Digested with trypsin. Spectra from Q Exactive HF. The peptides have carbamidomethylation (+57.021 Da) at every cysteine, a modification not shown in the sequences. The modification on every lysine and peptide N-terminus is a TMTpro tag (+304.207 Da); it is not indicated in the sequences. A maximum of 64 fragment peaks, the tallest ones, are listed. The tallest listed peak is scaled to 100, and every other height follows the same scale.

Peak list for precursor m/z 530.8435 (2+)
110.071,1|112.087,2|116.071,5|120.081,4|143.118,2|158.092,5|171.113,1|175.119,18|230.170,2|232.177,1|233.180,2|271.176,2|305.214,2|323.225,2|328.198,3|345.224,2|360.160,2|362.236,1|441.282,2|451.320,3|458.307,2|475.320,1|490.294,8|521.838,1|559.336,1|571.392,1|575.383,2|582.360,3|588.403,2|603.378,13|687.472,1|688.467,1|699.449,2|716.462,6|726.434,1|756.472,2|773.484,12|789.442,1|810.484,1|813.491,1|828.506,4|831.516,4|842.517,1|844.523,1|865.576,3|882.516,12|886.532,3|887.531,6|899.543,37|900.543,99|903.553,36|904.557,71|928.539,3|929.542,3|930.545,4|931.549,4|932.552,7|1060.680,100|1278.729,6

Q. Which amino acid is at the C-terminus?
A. R, arginine.

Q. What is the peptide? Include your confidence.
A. GQLLGLR
Chance of being right: 0.90
Runners-up: GQILGIR (0.05)

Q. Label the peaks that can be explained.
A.
175.12: y1+
345.22: y3+
458.31: y4+
571.39: y5+
699.45: y6+
362.24: b1+
490.29: b2+
603.38: b3+
716.46: b4+
773.48: b5+
158.09: y1-NH3+
271.18: y2-NH3+
328.20: y3-NH3+
441.28: y4-NH3+
575.38: a3+
688.47: a4+
521.84: prec-H2O++
1060.68: prec+
112.09: imm(R-NH3)
305.21: cleaved tag

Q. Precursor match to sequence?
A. Against the calculated m/z of 530.8435, the error is -0.1 ppm.

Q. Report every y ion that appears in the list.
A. y1, y3, y4, y5 and y6.

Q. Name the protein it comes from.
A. C-Jun-amino-terminal kinase-interacting protein 3 (Mapk8ip3, E9PSK7), residues 1166 to 1172; number of other genes with the same peptide: 1.

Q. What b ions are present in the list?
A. b1, b2, b3, b4 and b5.